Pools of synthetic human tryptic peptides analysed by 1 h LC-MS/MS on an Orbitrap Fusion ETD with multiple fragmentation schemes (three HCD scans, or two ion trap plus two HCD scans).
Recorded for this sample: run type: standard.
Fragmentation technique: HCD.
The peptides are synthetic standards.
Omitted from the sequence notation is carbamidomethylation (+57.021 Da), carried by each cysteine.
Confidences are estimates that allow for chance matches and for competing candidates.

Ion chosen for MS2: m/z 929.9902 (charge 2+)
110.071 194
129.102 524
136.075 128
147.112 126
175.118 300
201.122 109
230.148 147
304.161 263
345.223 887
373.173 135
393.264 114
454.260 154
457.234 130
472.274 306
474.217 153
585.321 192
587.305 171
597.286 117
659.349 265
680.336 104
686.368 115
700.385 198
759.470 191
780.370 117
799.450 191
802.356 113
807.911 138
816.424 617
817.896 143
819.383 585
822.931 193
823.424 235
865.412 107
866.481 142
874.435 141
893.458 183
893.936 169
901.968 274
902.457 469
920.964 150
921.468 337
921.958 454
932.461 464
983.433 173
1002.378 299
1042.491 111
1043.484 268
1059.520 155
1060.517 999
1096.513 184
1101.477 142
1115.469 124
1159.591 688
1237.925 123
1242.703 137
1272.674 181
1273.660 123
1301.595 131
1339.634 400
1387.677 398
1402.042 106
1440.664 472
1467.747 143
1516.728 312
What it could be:
#1 LTKEDLVQICGAADGIR, 99%
Chemical formula: C78H135N23O27S | Precursor mass error: +2.2 ppm | Neutral mass: 1857.966 Da | Order taken from the database: L1-T2, G11-D14, G15-I16
Marked peaks: 1060.517 -> y(10) | 345.223 -> y(3) | 1159.591 -> y(11) | 819.383 -> y(8) | 932.461 -> y(9) | 1387.677 -> y(13) | 921.468 -> precursor-NH3++ | 1516.728 -> y(14) | 472.274 -> b(4) | 175.118 -> y(1) | 1043.484 -> y(10)-NH3 | 659.349 -> y(7) | 700.385 -> b(6) | 822.931 -> y(15)++ | 799.450 -> b(7) | 1272.674 -> y(12) | 587.305 -> b(5) | 454.260 -> b(4)-H2O | 474.217 -> int TKED | 230.148 -> int TK | 373.173 -> int KED | 802.356 -> y(8)-NH3 | 1042.491 -> y(10)-H2O